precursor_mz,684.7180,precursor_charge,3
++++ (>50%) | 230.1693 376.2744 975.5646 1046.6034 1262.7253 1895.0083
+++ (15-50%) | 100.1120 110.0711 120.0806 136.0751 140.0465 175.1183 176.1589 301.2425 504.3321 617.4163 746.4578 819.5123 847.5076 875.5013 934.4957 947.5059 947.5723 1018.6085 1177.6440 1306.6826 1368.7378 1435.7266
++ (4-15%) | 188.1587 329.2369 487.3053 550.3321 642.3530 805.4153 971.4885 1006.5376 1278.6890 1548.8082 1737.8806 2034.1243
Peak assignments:
y1	376.2744
y2	504.3321
y3	617.4163
y4	746.4578
y5	875.5013
y6	1006.5376
b3	847.5076
b4	975.5646
b5	1046.6034
b6	1177.6440
b7	1306.6826
b8	1435.7266
b9	1548.8082
y2-NH3	487.3053
a3	819.5123
a4	947.5723
a5	1018.6085
a7	1278.6890
whole tag	230.1693
Likeliest peptide: [TMT6plex]-K[TMT6plex]MEQAMEELQK[TMT6plex]
Confidence in the match: 99%
PTMs: a TMT 6/10/11-plex tag on the N-terminus, a TMT 6/10/11-plex tag on K1 and a TMT 6/10/11-plex tag on K11 | Formula: C80[13C]12H157N18[15N]3O26S2 | Error: -2.0 ppm | Matched intensity: 56% | Bonds covered: 8 of 10 | Precursor neutral mass: 2051.132 Da | Stretches of unproven order: K1-E3

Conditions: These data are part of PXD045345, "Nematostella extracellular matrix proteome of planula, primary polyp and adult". Biological source: Nematostella vectensis. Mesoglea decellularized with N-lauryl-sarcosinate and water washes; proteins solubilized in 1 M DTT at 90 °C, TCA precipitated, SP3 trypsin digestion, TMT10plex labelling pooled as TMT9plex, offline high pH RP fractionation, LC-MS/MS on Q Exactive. Experimental condition: material: decellularized mesoglea (extracellular matrix). Digestion of the proteins employed trypsin. Data acquired on Q Exactive.